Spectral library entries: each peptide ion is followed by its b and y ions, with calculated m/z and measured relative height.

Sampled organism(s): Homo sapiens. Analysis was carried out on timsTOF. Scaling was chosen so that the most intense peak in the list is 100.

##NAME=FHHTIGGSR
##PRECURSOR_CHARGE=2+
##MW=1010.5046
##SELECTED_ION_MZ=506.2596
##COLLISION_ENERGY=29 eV
m/z,RA,Annotation
285.135,81,b2
319.172,14,y3
376.194,11,y4
422.194,10,b3
489.278,48,y5
523.241,8,b4
590.326,100,y6
636.325,8,b5
727.385,67,y7
750.368,13,b7
837.400,14,b8
864.443,8,y8

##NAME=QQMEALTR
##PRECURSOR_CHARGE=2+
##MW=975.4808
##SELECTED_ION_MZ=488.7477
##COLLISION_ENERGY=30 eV
m/z,RA,Annotation
257.124,4,b2
276.167,5,y2
388.165,1,b3
389.251,7,y3
460.288,27,y4
517.208,1,b4
588.245,1,b5
589.330,14,y5
701.329,100,b6
720.371,16,y6
802.376,1,b7
848.429,4,y7

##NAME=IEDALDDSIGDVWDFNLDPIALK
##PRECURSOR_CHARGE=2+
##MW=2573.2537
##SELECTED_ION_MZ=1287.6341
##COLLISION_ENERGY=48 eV
m/z,RA,Annotation
331.234,45,y3
358.161,52,b3
541.371,38,y5
656.398,50,y6
769.482,51,y7
772.336,36,b7
859.368,39,b8
883.525,100,y8
972.452,34,b9
1029.474,35,b10
1030.593,34,y9
1145.620,37,y10
1243.569,55,b12
1331.699,19,y11
1544.675,31,b14
1602.816,41,y14

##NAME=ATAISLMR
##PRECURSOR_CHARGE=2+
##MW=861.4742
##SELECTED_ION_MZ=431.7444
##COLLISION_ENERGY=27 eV
m/z,RA,Annotation
244.129,28,b3
306.159,26,y2
357.213,27,b4
419.243,20,y3
506.276,54,y4
619.360,68,y5
690.397,100,y6
791.444,26,y7

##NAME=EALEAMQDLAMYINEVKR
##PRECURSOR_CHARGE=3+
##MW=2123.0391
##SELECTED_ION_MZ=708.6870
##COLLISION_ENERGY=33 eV
m/z,RA,Annotation
514.251,80,b5
618.842,95,y10++
645.291,44,b6
645.368,48,y5
758.452,52,y6
805.905,100,y13++
841.424,58,y14++
905.945,89,y15++
962.487,70,y16++
1052.556,52,y8
1351.704,46,y11

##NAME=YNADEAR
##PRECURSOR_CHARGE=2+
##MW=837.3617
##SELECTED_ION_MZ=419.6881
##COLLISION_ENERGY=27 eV
m/z,RA,Annotation
246.156,19,y2
278.114,24,b2
375.199,64,y3
490.226,49,y4
561.263,37,y5
675.306,100,y6

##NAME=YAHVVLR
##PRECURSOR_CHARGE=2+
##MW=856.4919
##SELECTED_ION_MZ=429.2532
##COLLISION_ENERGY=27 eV
m/z,RA,Annotation
235.108,3,b2
288.203,9,y2
372.167,24,b3
387.271,46,y3
471.235,4,b4
486.340,100,y4
570.303,6,b5
623.399,45,y5
683.388,6,b6
694.436,22,y6

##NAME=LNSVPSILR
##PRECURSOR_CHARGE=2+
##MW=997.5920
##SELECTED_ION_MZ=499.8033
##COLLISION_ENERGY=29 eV
m/z,RA,Annotation
228.134,28,b2
315.166,43,b3
585.372,100,y5
684.440,33,y6
771.472,26,y7
885.515,35,y8

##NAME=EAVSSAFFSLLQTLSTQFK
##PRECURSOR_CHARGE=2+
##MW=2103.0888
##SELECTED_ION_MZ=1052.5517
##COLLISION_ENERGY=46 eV
m/z,RA,Annotation
422.240,66,y3
545.257,87,b6
610.320,95,y5
692.325,53,b7
723.404,100,y6
824.451,35,y7
926.425,50,b9
952.510,45,y8
1039.510,65,b10
1065.594,51,y9
1152.594,32,b11
1265.710,51,y11
1280.652,28,b12
1412.778,24,y12
1494.784,32,b14

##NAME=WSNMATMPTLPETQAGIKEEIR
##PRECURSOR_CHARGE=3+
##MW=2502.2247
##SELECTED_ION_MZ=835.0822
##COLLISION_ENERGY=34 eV
m/z,RA,Annotation
388.162,36,b3
519.202,49,b4
590.239,48,b5
685.867,100,y12++
742.409,72,y13++
822.327,71,b7
841.460,65,y15++
906.980,48,y16++
915.526,37,y8
957.504,81,y17++
993.022,72,y18++
1058.542,63,y19++

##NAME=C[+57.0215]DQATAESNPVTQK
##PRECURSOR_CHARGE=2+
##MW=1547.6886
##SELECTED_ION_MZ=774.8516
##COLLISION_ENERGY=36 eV
m/z,RA,Annotation
275.171,51,y2
276.065,57,b2
376.219,72,y3
404.123,100,b3
475.161,48,b4
572.340,46,y5
576.208,39,b5
647.245,64,b6
686.383,31,y6
773.415,51,y7
776.288,34,b7
863.320,33,b8
902.458,55,y8
973.495,37,y9
977.363,32,b9
1074.543,63,y10
1145.580,48,y11
1273.638,37,y12
1274.532,20,b12
1402.590,14,b13

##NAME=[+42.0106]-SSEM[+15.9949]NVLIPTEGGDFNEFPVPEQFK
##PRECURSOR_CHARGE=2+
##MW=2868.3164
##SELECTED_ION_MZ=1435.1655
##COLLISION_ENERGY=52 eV
m/z,RA,Annotation
422.240,48,y3
648.335,88,y5
706.271,36,b6
819.355,100,b7
844.456,56,y7
932.439,37,b8
991.525,35,y8
1130.540,41,b10

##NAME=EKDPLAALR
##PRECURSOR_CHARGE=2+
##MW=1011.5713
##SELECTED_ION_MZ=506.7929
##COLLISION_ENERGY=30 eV
m/z,RA,Annotation
288.203,35,y2
359.240,46,y3
373.172,61,b3
430.277,53,y4
470.225,10,b4
543.361,24,y5
583.309,12,b5
640.414,100,y6
654.346,18,b6
755.441,44,y7
838.467,7,b8
883.536,24,y8

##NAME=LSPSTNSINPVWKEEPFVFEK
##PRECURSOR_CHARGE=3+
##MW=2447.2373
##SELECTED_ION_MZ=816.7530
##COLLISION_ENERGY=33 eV
m/z,RA,Annotation
201.123,51,b2
385.208,38,b4
423.224,48,y3
486.256,42,b5
576.800,82,y9++
600.299,43,b6
687.331,31,b7
766.413,36,y6
767.901,79,y12++
777.402,44,b14++
800.415,31,b8
824.922,44,y13++
841.923,38,b15++
914.458,40,b9
924.980,90,y15++
982.002,48,y16++
1024.499,34,y8
1032.526,87,y17++
1076.042,89,y18++
1124.568,76,y19++
1152.594,100,y9
1168.084,46,y20++
1338.673,50,y10